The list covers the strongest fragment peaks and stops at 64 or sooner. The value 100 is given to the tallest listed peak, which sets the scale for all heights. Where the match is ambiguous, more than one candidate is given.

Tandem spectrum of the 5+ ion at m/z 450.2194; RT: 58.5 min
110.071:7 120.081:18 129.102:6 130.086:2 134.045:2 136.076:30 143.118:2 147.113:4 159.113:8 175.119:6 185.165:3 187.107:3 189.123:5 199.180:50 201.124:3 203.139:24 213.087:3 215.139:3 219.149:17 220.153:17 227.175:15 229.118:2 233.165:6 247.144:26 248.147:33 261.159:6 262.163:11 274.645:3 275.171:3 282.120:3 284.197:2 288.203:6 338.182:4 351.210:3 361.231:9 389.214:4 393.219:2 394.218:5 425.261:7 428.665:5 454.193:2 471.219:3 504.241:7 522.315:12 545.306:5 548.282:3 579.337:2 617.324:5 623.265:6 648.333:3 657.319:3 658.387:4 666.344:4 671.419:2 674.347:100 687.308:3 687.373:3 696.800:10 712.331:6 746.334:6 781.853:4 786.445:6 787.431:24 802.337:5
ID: SH(+57.02)HGEEERPEFVAYPHLR
Probability correct: 0.50
Not ruled out: (+57.02)-SHHGEEERPEFVAYPHLR - 0.10; SHH(+57.02)GEEERPEFVAYPHLR - 0.05; something else - 0.35
Peak annotations for the first candidate:
110.071 7 imm H
120.081 18 imm F
129.102 6 none
130.086 2 none
134.045 2 none
136.076 30 imm Y
143.118 2 none
147.113 4 none
159.113 8 none
175.119 6 y1+
185.165 3 none
187.107 3 none
189.123 5 none
199.180 50 none
201.124 3 none
203.139 24 none
213.087 3 none
215.139 3 none
219.149 17 none
220.153 17 none
227.175 15 none
229.118 2 none
233.165 6 none
247.144 26 none
248.147 33 none
261.159 6 none
262.163 11 none
274.645 3 none
275.171 3 none
282.120 3 b2+
284.197 2 none
288.203 6 y2+
338.182 4 none
351.210 3 none
361.231 9 none
389.214 4 none
393.219 2 none
394.218 5 none
425.261 7 y3+
428.665 5 none
454.193 2 none
471.219 3 none
504.241 7 none
522.315 12 y4+
545.306 5 none
548.282 3 y13+++
579.337 2 none
617.324 5 none
623.265 6 b10++
648.333 3 none
657.319 3 none
658.387 4 none
666.344 4 none
671.419 2 none
674.347 100 none
687.308 3 none
687.373 3 none
696.800 10 b11++
712.331 6 none
746.334 6 b12++
781.853 4 b13++
786.445 6 none
787.431 24 none
802.337 5 none

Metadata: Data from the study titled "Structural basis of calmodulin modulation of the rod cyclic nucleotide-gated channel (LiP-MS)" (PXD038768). Sample from Bos taurus. Rod outer segments in LiP buffer, calmodulin titration, 5 min proteinase K or water, boiled, deoxycholate, TCEP/iodoacetamide, trypsin/Lys-C, C18 cleanup; Easy-nLC 1200 C18 120 min gradient, Orbitrap Exploris 480, 41-window DIA; pooled DDA for library. Sample details: material: rod outer segment membranes. Digestion enzyme: trypsin. Fragmentation was carried out by HCD, with Orbitrap Exploris 480 as the instrument.